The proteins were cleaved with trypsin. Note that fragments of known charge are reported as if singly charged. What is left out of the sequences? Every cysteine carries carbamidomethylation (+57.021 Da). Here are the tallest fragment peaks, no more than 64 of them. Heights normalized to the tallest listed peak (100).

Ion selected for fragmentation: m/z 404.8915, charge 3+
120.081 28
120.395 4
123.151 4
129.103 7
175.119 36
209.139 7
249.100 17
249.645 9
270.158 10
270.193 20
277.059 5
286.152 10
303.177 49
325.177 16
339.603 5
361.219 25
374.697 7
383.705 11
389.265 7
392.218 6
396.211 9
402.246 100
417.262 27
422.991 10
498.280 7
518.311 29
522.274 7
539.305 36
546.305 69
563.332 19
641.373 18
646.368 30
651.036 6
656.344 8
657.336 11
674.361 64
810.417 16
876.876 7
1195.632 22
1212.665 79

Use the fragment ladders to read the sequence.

The precursor at m/z 404.8915 with charge 3+ has a neutral mass of 1211.653 Da.

Series: y; read from: C-terminus; start: water plus a proton (19.018):
y1 175.119: +156.101 = R
y2 303.177: +128.058 = Q
y3 402.246: +99.069 = V
y4 539.305: +137.059 = H
From: last y ion; to: whole peptide (MH+); difference: 673.35 = unidentified residues

Beginning at a proton (1.007), read the b ions from the N-terminus:
b2 270.193: +269.186 = a gap that may be L/I + R (this step gives no order)
b3 417.262: +147.069 = F
b4 546.305: +129.043 = E
b5 674.361: +128.056 = Q

Result: [269.186]FEQHVQR, incomplete where a mass is shown.

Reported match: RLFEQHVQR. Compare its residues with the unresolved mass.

Gap 269.186 -> RL (269.185)
Calculated mass 1211.652 Da; observed 1211.653 Da.

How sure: secure
Interpreted peaks:
mz,ion
175.119,y1
303.177,y2
402.246,y3
539.305,y4
270.158,y4++
270.193,b2
417.262,b3
546.305,b4
674.361,b5
286.152,y2-NH3
522.274,y4-NH3
657.336,b5-NH3
389.265,a3
518.311,a4
646.368,a5
1212.665,prec
120.081,imm(F)